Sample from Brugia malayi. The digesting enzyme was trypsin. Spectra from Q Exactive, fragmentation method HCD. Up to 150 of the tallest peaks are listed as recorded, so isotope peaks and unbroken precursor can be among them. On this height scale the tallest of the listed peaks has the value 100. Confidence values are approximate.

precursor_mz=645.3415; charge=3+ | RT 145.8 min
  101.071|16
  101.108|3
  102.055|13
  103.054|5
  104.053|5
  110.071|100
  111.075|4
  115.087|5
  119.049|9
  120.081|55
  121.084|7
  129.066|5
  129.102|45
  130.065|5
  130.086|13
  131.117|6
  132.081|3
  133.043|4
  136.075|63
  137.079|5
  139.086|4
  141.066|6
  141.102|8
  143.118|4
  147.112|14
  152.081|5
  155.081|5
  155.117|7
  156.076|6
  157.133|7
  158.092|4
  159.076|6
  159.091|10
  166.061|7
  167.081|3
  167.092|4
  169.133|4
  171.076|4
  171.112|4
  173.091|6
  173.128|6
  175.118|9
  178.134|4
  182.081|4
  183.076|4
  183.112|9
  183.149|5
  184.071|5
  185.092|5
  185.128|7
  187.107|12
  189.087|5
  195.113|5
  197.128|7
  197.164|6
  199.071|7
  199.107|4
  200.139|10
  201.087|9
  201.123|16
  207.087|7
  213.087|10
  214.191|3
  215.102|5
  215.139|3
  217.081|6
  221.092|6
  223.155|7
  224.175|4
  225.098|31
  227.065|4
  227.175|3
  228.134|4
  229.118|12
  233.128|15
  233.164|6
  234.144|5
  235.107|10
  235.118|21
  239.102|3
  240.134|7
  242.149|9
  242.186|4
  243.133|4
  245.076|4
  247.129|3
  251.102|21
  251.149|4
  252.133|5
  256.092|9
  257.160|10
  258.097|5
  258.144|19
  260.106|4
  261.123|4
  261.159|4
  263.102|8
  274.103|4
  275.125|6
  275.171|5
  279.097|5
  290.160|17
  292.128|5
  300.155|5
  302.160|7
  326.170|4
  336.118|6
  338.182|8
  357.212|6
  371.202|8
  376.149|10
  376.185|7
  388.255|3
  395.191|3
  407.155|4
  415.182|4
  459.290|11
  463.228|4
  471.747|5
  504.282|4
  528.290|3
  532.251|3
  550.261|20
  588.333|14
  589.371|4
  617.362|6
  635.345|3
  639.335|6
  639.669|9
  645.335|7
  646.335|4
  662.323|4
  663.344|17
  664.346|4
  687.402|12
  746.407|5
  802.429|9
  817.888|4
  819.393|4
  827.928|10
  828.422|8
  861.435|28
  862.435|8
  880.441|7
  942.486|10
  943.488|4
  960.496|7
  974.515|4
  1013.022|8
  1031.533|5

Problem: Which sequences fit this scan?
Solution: KLDFLEDLGTDVEALQK
Conf.: almost certain

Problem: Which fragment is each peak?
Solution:
ion	m/z
imm Q	101.071
a1	101.108
imm E	102.055
imm F	120.081
imm F iso1	121.084
y1-H2O	129.102
y1-NH3	130.086
y1	147.112
a2	214.191
b2-H2O	224.175
b2	242.186
internal GTD-H2O	256.092
y2-H2O	257.160
y2-NH3	258.144
internal GTD	274.103
y2	275.171
internal VEA	300.155
b3	357.212
internal LDF	376.185
y3	388.255
internal EDLG	415.182
y4	459.290
y9-H2O++	471.747
b4	504.282
y10-H2O++	528.290
y5	588.333
a5	589.371
b5	617.362
precursor-H2O+++	639.335
precursor-NH3+++	639.669
y6	687.402
b6	746.407
y7	802.429
b7	861.435
b7 iso1	862.435
y9-H2O	942.486
y9-H2O iso1	943.488
y9	960.496
b8	974.515
b9	1031.533